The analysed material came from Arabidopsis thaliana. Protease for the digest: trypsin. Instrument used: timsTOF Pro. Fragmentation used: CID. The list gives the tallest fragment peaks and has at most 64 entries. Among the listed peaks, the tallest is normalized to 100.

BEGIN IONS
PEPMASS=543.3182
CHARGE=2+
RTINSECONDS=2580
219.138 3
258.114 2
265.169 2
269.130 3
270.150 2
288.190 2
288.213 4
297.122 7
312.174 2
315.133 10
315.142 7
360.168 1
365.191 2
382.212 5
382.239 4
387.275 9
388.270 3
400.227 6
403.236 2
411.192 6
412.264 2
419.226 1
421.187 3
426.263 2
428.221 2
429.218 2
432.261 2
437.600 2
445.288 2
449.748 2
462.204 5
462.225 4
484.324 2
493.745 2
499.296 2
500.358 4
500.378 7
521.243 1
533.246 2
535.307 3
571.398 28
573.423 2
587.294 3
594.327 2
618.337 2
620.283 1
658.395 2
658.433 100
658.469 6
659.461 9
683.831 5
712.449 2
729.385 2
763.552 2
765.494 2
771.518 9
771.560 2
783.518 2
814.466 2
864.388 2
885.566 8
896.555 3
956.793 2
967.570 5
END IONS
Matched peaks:
y3	387.275
y4	500.358
y5	571.398
y6	658.433
y7	771.518
y8	885.566
b3	315.133
b4	428.221
b3-H2O	297.122
b4-NH3	411.192
Candidates, best first:
1. EANISALVLR - 0.99
Modified residues: none
Formula: C47H84N14O15
Calculated mass: 1084.6241 Da
Mass error: -2.0 ppm
Explained intensity: 56%
Cleavages seen: 6 of 9
Measured neutral mass: 1084.622 Da
Stretches of unproven order: E1-A2, V8-R10